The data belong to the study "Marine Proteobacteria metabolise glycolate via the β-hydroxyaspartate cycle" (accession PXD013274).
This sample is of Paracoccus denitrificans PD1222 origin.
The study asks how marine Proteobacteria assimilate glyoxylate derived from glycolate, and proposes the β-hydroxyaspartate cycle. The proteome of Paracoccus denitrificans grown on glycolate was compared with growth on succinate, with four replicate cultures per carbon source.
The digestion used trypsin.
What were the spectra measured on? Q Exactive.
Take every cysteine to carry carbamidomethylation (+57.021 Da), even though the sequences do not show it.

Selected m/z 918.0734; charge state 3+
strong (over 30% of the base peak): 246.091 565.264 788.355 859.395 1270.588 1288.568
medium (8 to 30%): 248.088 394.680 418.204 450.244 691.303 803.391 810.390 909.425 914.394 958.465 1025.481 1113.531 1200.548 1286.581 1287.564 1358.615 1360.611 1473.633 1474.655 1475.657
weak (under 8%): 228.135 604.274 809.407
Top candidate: IYAEVTGYGATSDGYDMVAPSGEGGER
Confidence: 90%
Mods: none; Elemental formula: C117H174N30O45S; Calculated mass: 2751.1970 Da; Error: +0.5 ppm; Backbone bonds with an ion: 7 of 26; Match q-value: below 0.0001; Organism: Paracoccus denitrificans
Ions assigned:
788.36  y8
859.40  y9
394.68  y8^2
1025.48  b10
691.30  y7
418.20  y4
958.47  y10
604.27  y6